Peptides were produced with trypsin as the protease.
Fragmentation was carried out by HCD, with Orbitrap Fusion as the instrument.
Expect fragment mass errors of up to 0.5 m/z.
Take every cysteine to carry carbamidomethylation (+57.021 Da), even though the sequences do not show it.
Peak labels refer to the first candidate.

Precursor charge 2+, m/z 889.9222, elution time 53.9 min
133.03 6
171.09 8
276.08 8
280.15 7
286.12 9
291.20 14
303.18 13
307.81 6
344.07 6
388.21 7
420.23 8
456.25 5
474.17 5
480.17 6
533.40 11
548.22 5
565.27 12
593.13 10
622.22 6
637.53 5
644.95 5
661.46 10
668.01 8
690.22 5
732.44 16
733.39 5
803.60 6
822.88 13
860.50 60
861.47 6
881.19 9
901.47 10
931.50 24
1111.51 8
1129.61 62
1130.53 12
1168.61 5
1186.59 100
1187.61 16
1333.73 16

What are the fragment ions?
291.20,y3
420.23,y4
533.40,y5
661.46,y6
732.44,y7
803.60,y8
860.50,y9
931.50,y10
1129.61,y12
1186.59,y13
1333.73,y14
171.09,b2
286.12,b3
593.13,b5
1111.51,y12-H2O
1168.61,y13-H2O
901.47,b9-H2O
622.22,a6
565.27,a5 or y12++
881.19,p-H2O++
733.39,y7 isotope
1130.53,y12 isotope
1187.61,y13 isotope

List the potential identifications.
GLDCFGPTAGAAQLEGSK, 0.99

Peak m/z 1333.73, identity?
Assignment for m/z 1333.73: y14, i.e. the last 14 residues (FGPTAGAAQLEGSK), charge 1+.

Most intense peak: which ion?
The annotation at m/z 1186.59 is y13, which stands for the last 13 residues (GPTAGAAQLEGSK), charge 1+.

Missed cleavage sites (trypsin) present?
There are none.

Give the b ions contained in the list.
b2, b3 and b5.